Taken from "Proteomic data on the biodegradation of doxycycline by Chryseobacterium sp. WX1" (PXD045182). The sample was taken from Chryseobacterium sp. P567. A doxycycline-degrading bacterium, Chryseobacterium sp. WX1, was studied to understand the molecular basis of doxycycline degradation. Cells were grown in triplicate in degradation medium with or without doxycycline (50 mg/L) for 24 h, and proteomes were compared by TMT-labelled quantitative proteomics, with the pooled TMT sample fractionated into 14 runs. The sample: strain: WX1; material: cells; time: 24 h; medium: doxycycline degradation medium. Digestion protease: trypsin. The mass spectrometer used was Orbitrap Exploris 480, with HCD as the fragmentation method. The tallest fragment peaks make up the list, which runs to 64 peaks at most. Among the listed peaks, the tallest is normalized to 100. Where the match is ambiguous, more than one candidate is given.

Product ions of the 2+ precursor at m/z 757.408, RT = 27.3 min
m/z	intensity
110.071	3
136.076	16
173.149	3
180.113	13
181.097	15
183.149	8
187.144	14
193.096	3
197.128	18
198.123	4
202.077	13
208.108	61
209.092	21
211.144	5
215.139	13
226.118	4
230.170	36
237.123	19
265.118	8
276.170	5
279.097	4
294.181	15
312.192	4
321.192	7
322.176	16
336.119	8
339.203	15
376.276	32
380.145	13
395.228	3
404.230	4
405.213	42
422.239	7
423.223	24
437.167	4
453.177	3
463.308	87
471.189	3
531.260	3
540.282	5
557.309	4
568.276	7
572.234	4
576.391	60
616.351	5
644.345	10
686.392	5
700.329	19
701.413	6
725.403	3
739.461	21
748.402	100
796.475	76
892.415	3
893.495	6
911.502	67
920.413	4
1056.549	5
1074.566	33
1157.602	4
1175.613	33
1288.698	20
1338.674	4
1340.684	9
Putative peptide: QPITYDGYISK(tmt)
Posterior probability: 99%
Elemental formula: C67[13C]4H109N14[15N]O21 | Theoretical neutral mass: 1512.8027 Da | Share of listed intensity explained: 84% | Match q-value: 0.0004 | Observed mass: 1512.801 Da
Fragment ions: imm. Y at 136.076, PI-CO internal at 183.149, IT-CO internal at 187.144, IT-H2O internal at 197.128, a2 at 198.123, b2-H2O at 208.108, b2-NH3 at 209.092, PI internal at 211.144, IT internal at 215.139, b2 at 226.118, cleaved tag at 230.170, TY-CO internal at 237.123, TY internal at 265.118, YD internal at 279.097, PIT-H2O internal at 294.181, PIT internal at 312.192, b3-H2O at 321.192, b3-NH3 at 322.176, YDG internal at 336.119, b3 at 339.203, y1 at 376.276, TYD internal at 380.145, b4-H2O at 422.239, b4-NH3 at 423.223, TYDG internal at 437.167, y2 at 463.308, y3 at 576.391, b6-H2O at 700.329, y4 at 739.461, prec-H2O²⁺ at 748.402, y5 at 796.475, y6-H2O at 893.495, y6 at 911.502, b8-H2O at 920.413, y7-H2O at 1056.549, y7 at 1074.566, y8-H2O at 1157.602, y8 at 1175.613, y9 at 1288.698